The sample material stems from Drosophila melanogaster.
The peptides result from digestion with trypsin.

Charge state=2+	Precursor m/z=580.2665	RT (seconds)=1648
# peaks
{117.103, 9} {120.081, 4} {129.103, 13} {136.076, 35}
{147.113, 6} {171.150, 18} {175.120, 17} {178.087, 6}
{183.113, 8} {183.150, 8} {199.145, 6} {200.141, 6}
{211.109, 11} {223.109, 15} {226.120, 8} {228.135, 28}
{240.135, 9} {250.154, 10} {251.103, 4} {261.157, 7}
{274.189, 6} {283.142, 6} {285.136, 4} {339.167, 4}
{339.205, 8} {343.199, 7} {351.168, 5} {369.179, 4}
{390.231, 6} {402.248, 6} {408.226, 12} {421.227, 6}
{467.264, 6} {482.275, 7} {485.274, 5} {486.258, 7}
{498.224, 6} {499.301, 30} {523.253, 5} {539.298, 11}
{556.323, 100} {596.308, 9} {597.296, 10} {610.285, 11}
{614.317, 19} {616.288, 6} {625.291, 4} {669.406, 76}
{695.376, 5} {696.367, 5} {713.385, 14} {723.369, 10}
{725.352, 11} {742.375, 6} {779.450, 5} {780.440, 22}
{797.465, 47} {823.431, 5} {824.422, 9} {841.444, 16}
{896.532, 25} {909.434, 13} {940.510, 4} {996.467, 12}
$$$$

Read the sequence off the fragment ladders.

The precursor, m/z 580.2665 with charge state 2+, has neutral mass 1158.518 Da.

Reading from the C-terminal end, the y series starts at water plus a proton (19.018):
y1 147.113: +128.095 = K
y 261.157: +114.044 = a mass that would fit N, or G + G
y 408.226: +147.069 = F
y 523.253: +115.027 = D
y 610.285: +87.032 = S
y 723.369: +113.084 = L/I
y 909.434: +186.065 = perhaps W, or A + D, or E + G (order unknown)
y 996.467: +87.033 = S
Remaining mass between the last y ion and MH+: 163.06 = Y

The steps fix YS(186.065 Da)LSDF(114.044 Da)K, where a mass stands for residues that they leave open. Read L as L or I.

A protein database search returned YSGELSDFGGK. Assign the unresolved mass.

GE accounts for the 186.065 gap (calc. 186.064).
GG accounts for the 114.044 gap (calc. 114.043).
Calculated mass 1158.519 Da; observed 1158.518 Da.

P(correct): 99%
Peak labels: 120.081 -> imm. F, 129.103 -> y1-H2O, 136.076 -> imm. Y, 147.113 -> y1, 223.109 -> a2, 251.103 -> b2, 261.157 -> y3, 408.226 -> y4, 523.253 -> y5, 610.285 -> y6, 723.369 -> y7, 909.434 -> y9, 996.467 -> y10